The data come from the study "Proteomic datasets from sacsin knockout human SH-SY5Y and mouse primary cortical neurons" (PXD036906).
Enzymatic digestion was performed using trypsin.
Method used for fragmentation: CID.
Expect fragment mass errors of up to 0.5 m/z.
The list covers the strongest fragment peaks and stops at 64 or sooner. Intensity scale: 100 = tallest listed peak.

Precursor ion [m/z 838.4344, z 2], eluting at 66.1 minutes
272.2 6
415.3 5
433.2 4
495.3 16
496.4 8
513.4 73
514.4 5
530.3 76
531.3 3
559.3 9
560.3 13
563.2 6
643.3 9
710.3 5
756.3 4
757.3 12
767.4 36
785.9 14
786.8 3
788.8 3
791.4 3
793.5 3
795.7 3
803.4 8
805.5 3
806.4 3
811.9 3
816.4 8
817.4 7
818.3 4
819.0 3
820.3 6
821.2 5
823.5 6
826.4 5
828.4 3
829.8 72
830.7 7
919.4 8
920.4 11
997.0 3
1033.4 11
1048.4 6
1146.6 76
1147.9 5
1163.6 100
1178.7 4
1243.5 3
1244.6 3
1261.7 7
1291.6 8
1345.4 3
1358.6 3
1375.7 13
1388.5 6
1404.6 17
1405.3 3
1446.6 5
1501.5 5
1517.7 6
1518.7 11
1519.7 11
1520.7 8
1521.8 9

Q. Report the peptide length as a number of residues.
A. Number of residues: 12.

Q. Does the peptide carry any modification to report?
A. Yes, it bears a TMT 6/10/11-plex tag on the N-terminus.

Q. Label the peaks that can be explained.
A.
- y2 +PR, 272.2
- y4 +QI, 513.4
- y6 +QD, 756.3
- y7 +Y, 919.4
- y8 +N, 1033.4
- y9 +I, 1146.6
- y10 +D, 1261.7
- y11 +N, 1375.7
- b2 +[+229.1629]-AN, 415.3
- b3 +D, 530.3
- b4 +I, 643.3
- b5 +N, 757.3
- b6 +Y, 920.4
- b7 +Q, 1048.4
- b8 +D, 1163.6
- b9 +Q, 1291.6
- b10 +I, 1404.6
- y4-H2O, 495.3
- y10-H2O, 1243.5
- y11-NH3, 1358.6
- parent-H2O^2+, 829.8
- y4 isotope, 514.4
- b3 isotope, 531.3

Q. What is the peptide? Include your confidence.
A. [+229.1629]-ANDINYQDQIPR - 99%

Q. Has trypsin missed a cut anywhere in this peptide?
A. Zero.

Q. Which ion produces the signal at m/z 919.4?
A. The peak at m/z 919.4 is the ion y7, which here means the last 7 residues (YQDQIPR), charge 1+.

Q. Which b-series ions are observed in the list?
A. b2, b3, b4, b5, b6, b7, b8, b9 and b10.